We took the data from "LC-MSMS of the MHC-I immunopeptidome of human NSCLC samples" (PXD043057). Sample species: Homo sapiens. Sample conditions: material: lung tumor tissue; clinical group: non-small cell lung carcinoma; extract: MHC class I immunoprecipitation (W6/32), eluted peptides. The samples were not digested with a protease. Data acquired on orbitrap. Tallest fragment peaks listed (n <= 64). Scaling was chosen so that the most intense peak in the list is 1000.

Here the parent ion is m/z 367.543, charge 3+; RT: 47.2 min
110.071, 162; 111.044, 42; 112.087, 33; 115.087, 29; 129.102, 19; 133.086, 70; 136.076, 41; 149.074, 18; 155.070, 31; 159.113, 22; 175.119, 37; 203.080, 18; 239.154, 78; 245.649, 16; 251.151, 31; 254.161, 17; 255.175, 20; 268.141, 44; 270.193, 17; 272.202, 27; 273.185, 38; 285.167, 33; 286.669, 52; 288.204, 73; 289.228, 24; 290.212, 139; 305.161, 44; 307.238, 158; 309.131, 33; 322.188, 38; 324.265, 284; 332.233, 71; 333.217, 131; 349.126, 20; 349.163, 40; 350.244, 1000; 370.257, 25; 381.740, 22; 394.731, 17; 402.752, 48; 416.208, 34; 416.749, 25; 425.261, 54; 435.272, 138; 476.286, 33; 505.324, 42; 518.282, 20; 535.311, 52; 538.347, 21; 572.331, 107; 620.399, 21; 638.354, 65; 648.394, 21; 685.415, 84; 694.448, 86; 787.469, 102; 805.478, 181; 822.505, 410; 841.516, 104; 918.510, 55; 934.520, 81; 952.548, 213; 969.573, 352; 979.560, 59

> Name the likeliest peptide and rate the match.
MQRIHLRF
Estimated probability: 98%

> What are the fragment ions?
mz,ion
110.071,imm. H
112.087,imm. R-17
286.669,y4^2
305.161,y2-17
322.188,y2
416.208,b3
435.272,y3
535.311,QRIH internal
572.331,y4
685.415,y5
841.516,y6
918.510,b7-17
952.548,y7-17
969.573,y7

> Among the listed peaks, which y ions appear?
y2, y3, y4, y5, y6 and y7.

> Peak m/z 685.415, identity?
Peak m/z 685.415 -> y5: the last 5 residues (IHLRF), charge 1+.

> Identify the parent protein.
Dedicator of cytokinesis protein 2 (DOCK2, Q92608), residues 502 to 509.

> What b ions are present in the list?
b3.